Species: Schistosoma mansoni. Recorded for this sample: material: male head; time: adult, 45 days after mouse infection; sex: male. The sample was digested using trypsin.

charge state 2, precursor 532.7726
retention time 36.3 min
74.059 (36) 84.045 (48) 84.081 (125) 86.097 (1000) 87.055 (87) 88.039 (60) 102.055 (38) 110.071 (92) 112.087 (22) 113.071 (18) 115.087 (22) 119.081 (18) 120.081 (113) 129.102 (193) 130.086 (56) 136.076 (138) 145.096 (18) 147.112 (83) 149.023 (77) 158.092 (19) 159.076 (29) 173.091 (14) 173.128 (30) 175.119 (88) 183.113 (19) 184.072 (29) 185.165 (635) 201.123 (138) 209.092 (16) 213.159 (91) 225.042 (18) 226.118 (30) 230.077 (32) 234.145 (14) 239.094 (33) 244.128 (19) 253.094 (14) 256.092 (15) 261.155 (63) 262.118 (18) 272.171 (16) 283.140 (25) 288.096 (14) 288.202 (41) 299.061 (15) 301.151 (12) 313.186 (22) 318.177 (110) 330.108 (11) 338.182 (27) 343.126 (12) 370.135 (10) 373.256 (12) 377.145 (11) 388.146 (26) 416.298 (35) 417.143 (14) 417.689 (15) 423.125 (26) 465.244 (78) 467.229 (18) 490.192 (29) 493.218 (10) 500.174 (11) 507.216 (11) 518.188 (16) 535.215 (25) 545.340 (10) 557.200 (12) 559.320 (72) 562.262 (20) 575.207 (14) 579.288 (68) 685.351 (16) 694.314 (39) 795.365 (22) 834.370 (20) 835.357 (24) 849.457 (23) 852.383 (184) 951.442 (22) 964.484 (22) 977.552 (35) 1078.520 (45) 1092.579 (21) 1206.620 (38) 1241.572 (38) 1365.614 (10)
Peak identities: 147.112 y1, 261.155 y2, 318.177 y3, 465.244 y4, 579.288 y5, 694.314 y6, 795.365 y7, 852.383 y8, 951.442 y9, 213.159 b2, 129.102 y1-H2O, 130.086 y1-NH3, 244.128 y2-NH3, 301.151 y3-NH3, 562.262 y5-NH3, 834.370 y8-H2O, 835.357 y8-NH3, 417.689 y8-H2O²⁺, 185.165 a2, 159.076 GT internal, 230.077 DN internal, 262.118 NF internal, 377.145 DNF internal, 388.146 GTDN internal, 74.059 imm. T, 84.081 imm. K-NH3, 86.097 imm. L/I, 87.055 imm. N, 88.039 imm. D, 120.081 imm. F
Best candidate: LVGTDNFGNK (prob. 0.99)
Modified residues: none; Error: +0.8 ppm; Intensity explained: 66%; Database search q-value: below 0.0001; From protein: NADH dehydrogenase [ubiquinone] 1 alpha subcomplex subunit 12 (G4LYT5); Measured neutral mass: 1063.531 Da; Stretches of unproven order: none